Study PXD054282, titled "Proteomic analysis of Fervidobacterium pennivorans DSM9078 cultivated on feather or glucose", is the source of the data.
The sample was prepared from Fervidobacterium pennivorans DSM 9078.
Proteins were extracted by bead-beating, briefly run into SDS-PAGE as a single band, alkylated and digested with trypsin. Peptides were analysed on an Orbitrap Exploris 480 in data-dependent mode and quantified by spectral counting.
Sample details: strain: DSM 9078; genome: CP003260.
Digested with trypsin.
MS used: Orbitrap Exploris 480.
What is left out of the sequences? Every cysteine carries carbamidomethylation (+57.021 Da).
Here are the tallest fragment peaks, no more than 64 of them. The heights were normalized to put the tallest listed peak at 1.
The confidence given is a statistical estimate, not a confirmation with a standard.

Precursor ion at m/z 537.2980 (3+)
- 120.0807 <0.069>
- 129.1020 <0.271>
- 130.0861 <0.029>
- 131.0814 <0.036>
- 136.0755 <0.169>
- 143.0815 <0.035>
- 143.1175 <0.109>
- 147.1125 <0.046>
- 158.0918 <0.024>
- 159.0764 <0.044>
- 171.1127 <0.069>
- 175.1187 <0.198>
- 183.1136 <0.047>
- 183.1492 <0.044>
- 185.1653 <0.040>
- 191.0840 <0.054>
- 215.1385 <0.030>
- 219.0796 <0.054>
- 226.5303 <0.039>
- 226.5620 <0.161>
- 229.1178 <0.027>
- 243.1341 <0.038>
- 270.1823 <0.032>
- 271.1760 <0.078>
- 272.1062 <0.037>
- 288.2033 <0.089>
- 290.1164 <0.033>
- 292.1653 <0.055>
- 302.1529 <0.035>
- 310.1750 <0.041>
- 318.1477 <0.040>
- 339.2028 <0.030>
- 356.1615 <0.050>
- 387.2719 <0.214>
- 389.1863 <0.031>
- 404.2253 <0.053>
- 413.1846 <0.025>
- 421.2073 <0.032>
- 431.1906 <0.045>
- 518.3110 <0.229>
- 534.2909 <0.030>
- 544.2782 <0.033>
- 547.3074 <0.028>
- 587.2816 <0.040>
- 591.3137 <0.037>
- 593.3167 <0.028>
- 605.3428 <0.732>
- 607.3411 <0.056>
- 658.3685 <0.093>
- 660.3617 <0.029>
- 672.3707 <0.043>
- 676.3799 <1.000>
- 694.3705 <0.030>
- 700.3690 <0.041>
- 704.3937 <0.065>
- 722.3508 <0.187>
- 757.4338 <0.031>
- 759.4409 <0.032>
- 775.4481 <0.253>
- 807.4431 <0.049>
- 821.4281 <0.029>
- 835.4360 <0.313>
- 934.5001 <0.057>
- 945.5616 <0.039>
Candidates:
1. YKELMGLVASMVLR (near certain, 98%)
Elemental formula: C72H124N18O19S2 | Calculated mass: 1608.8732 Da | Mass error: -0.6 ppm | Explained intensity: 74% | Source protein: Uncharacterized protein, gamma-carboxymuconolactone decarboxylase subunit like protein (Ferpe_0427, H9UAM4) | Location: 51-64 | Taxon: Fervidobacterium pennivorans
Fragment matches: y(6) (676.3799), y(5) (605.3428), b(7) (835.4360), y(7) (775.4481), y(4) (518.3110), y(3) (387.2719), y(1) (175.1187), b(6) (722.3508), imm(Y) (136.0755), int. GL-CO (143.1175), y(6)-H2O (658.3685), y(2) (288.2033), y(2)-NH3 (271.1760), int. GL (171.1127), b(8) (934.5001), b(2) (292.1653), int. SM-CO (191.0840), int. SM (219.0796), a(7) (807.4431), int. AS (159.0764), int. SMV (318.1477), y(9) (945.5616), int. EL (243.1341), int. ASM-H2O (272.1062), int. AS-CO (131.0814), int. LMG (302.1529), int. ASM (290.1164), b(3) (421.2073), int. GLV (270.1823), int. VASM (389.1863), y(7)-H2O (757.4338), b(4) (534.2909), int. EL-CO (215.1385), y(1)-NH3 (158.0918)